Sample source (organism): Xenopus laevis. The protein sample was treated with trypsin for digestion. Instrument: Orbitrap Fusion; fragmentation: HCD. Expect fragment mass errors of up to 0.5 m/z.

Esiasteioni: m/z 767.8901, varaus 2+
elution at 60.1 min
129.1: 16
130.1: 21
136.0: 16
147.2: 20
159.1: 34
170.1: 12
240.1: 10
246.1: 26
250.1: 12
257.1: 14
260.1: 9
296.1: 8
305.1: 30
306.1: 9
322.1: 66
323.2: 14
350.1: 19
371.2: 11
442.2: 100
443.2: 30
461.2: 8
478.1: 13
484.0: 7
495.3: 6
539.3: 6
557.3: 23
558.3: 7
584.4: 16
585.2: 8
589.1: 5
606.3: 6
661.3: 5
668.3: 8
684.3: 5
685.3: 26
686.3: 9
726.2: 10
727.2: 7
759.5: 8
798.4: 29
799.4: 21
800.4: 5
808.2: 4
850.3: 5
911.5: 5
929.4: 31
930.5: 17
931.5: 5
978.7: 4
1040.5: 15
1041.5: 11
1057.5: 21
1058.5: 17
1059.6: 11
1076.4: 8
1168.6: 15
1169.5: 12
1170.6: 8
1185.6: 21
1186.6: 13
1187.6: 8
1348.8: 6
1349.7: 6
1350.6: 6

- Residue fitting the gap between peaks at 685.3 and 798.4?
  The separation is 113.1, consistent with leucine or isoleucine (L/I) at residue mass 113.1.

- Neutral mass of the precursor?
  Evaluating 2 × (m/z − 1.00728) gives 1533.766 Da.

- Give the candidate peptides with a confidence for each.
  WYQQMLQDPVVK
Assignment confidence: high, 99%

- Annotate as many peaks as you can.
  y1 +K	147.2
y2 +V	246.1
y4 +PV	442.2
y5 +D	557.3
y6 +Q	685.3
y7 +L	798.4
y8 +M	929.4
y9 +Q	1057.5
y10 +Q	1185.6
y11 +Y	1348.8
b2 +WY	350.1
b3 +Q	478.1
b4 +Q	606.3
b6 +ML	850.3
y1-H2O	129.1
y1-NH3	130.1
y5-H2O	539.3
y6-NH3	668.3
y8-H2O	911.5
y9-NH3	1040.5
y10-NH3	1168.6
y10-H2O^2+	584.4
b3-NH3	461.2
b4-NH3	589.1
b8-NH3	1076.4
a2	322.1
imm(Y)	136.0
y4 iso1	443.2
y5 iso1	558.3
y6 iso1	686.3
y8 iso1	930.5
y9-NH3 iso1	1041.5
y9 iso1	1058.5
y10-NH3 iso1	1169.5
y10 iso1	1186.6
y11 iso1	1349.7

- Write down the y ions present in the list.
  y1, y2, y4, y5, y6, y7, y8, y9, y10 and y11.

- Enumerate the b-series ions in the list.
  b2, b3, b4 and b6.

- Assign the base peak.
  You are looking at y4 at m/z 442.2, which corresponds to the last 4 residues (PVVK), charge 1+.

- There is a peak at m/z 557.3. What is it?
  At m/z 557.3: y5, corresponding to the last 5 residues (DPVVK), charge 1+.